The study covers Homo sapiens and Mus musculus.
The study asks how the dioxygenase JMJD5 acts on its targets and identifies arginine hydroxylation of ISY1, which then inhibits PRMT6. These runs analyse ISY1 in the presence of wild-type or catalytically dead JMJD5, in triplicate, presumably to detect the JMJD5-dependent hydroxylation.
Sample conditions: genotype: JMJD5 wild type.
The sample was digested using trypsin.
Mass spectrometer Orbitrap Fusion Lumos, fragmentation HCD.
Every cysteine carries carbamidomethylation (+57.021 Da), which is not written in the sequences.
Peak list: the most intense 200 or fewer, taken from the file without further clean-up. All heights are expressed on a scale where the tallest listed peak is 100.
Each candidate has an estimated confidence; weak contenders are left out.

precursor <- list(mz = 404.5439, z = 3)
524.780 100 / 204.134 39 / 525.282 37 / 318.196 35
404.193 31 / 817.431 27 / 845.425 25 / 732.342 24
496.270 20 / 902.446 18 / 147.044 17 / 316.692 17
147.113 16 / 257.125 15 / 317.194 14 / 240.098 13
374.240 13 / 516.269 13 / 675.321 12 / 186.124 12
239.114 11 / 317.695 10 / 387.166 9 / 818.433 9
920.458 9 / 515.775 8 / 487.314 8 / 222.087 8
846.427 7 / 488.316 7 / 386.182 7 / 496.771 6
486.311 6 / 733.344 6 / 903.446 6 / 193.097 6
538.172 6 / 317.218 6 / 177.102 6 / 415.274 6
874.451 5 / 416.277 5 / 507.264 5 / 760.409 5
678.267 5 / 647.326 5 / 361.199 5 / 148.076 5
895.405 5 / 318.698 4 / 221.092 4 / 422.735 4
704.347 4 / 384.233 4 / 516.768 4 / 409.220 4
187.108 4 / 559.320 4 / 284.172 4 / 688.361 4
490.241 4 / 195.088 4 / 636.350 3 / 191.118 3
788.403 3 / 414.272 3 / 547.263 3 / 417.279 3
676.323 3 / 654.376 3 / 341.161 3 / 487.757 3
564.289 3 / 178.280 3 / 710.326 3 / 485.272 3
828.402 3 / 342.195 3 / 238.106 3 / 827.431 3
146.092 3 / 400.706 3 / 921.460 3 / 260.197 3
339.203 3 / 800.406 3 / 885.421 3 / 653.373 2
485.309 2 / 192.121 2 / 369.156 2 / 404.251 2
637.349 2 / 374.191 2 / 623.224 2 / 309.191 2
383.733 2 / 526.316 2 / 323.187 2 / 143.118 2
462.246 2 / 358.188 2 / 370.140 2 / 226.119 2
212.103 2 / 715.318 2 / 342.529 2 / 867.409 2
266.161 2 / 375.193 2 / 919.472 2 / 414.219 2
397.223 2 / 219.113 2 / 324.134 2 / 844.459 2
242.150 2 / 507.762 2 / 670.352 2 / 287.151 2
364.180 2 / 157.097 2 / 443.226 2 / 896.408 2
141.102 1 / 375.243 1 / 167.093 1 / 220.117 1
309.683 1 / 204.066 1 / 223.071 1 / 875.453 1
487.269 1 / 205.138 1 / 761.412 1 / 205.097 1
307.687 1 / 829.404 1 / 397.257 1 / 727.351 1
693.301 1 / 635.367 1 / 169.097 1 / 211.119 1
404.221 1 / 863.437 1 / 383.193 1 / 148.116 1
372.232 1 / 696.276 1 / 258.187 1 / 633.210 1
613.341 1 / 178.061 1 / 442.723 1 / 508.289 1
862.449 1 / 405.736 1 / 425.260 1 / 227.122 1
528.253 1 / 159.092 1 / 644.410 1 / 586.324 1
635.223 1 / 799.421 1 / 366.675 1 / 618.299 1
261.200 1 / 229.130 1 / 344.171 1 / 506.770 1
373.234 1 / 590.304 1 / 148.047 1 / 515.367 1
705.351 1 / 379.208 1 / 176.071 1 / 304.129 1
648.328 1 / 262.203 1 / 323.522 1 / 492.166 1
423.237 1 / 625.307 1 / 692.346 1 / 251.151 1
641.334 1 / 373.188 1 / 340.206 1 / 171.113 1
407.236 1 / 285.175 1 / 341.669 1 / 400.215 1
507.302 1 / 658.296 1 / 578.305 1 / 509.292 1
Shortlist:
* YGFREGQGLGK, secure
Formula: C54H82N16O16 | Calculated mass: 1210.6095 Da | Share of listed intensity explained: 35%
Assigned peaks: 147.11 (y(1)), 148.12 (y(1) isotope), 186.12 (y(2)-H2O), 187.11 (y(2)-NH3), 193.10 (a(2)), 204.13 (y(2)), 205.14 (y(2) isotope), 221.09 (b(2)), 317.22 (y(3)), 361.20 (internal GFR), 374.24 (y(4)), 375.24 (y(4) isotope), 414.22 (y(8)-NH3 2+), 422.74 (y(8) 2+), 423.24 (y(8) 2+ isotope), 485.27 (y(5)-NH3), 487.27 (y(9)-H2O 2+), 487.76 (y(9)-NH3 2+), 490.24 (internal GFRE), 496.27 (y(9) 2+), 496.77 (y(9) 2+ isotope), 515.78 (y(10)-H2O 2+), 516.27 (y(10)-NH3 2+), 516.77 (y(10)-NH3 2+ isotope), 524.78 (y(10) 2+), 525.28 (y(10) 2+ isotope), 559.32 (y(6)), 670.35 (y(7)-H2O), 688.36 (y(7)), 693.30 (b(6)-NH3), 710.33 (b(6)), 827.43 (y(8)-NH3), 844.46 (y(8)), 867.41 (a(8)), 895.41 (b(8)), 896.41 (b(8) isotope)